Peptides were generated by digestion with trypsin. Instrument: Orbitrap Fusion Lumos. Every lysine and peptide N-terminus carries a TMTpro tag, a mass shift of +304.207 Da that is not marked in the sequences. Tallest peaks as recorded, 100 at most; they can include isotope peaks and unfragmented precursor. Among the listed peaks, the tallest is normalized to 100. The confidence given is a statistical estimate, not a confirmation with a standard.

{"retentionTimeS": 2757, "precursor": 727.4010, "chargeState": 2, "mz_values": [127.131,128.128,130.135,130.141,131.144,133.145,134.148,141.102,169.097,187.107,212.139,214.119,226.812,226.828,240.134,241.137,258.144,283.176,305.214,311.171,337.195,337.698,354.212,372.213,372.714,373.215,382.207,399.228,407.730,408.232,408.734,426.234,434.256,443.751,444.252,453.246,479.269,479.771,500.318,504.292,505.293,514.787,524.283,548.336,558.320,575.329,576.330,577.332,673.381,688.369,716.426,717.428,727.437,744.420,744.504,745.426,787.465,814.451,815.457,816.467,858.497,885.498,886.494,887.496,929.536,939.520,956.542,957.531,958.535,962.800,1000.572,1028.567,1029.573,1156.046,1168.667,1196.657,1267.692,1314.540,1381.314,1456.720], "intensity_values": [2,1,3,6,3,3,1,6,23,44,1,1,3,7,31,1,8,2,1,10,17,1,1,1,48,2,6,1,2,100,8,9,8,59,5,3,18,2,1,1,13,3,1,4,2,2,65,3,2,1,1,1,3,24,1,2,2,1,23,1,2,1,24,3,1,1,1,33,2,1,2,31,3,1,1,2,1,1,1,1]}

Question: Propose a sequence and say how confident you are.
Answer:
1) EAAPAAAAAPAAPA | firm, 99%

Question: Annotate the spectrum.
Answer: 576.330 [b3] | 187.107 [y2] | 957.531 [b8] | 1028.567 [b9] | 240.134 [y3-H2O] | 744.420 [b5] | 886.494 [b7] | 169.097 [y2-H2O] | 815.457 [b6] | 505.293 [b2] | 311.171 [y4-H2O] | 426.234 [y5] | 434.256 [b1] | 258.144 [y3] | 130.141 [reporter ion] | 382.207 [internal PAAAA] | 548.336 [a3] | 453.246 [internal PAAAAA] | 577.332 [b3 13C] | 131.144 [reporter ion] | 130.135 [reporter ion] | 1029.573 [b9 13C] | 133.145 [reporter ion] | 887.496 [b7 13C] | 958.535 [b8 13C] | 1000.572 [a9] | 787.465 [a6] | 673.381 [b4] | 745.426 [b5 13C] | 127.131 [reporter ion] | 1196.657 [b11] | 558.320 [b3-H2O] | 858.497 [a7] | 305.214 [cleaved tag] | 128.128 [reporter ion] | 134.148 [reporter ion] | 1267.692 [b12] | 241.137 [y3-H2O 13C] | 929.536 [a8] | 816.467 [b6 13C] | 214.119 [internal AAA] | 716.426 [a5] | 1168.667 [a11] | 939.520 [b8-H2O] | 717.428 [a5 13C]

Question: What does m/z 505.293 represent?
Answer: The ion observed at m/z 505.293 is b2. It represents the first 2 residues (EA), charge 1+.

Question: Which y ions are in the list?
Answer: y2, y3 and y5.

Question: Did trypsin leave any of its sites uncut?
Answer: Zero.

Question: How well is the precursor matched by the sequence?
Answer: Since the calculated m/z is 727.4021, the error works out to -1.6 ppm.